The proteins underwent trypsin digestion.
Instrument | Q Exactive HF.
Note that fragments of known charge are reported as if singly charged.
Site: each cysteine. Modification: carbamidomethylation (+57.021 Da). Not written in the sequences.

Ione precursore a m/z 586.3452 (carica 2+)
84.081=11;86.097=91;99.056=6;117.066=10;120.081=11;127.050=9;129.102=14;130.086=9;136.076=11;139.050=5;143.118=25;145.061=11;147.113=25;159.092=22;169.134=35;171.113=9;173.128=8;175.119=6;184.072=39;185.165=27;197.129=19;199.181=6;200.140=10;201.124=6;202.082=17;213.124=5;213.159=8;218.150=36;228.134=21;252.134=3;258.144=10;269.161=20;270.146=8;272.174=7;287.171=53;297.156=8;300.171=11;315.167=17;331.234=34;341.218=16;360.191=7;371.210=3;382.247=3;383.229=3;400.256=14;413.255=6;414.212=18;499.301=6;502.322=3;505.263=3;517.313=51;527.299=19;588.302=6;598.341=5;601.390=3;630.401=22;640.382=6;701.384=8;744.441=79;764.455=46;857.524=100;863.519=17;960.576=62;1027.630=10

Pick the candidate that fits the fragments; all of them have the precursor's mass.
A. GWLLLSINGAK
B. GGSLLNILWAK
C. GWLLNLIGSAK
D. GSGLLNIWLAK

D, namely GSGLLNIWLAK.

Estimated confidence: firm, 99%
Assigned peaks:
84.08  Imm-K-NH3
86.10  Imm-L/I
117.07  a2
127.05  b2-H2O
129.10  y1-H2O
130.09  y1-NH3
143.12  internal GL-CO
145.06  b2
147.11  y1
159.09  Imm-W
171.11  internal GL
184.07  b3-H2O
200.14  y2-H2O
201.12  y2-NH3
202.08  b3
218.15  y2
228.13  internal LN
258.14  internal SGL
272.17  internal IW-CO
287.17  a4
297.16  b4-H2O
300.17  internal IW
315.17  b4
331.23  y3
341.22  internal LLN
371.21  internal WLA
413.26  internal IWL
414.21  internal NIW
499.30  y4-H2O
517.31  y4
527.30  internal LNIW
630.40  y5
744.44  y6
857.52  y7
1027.63  y9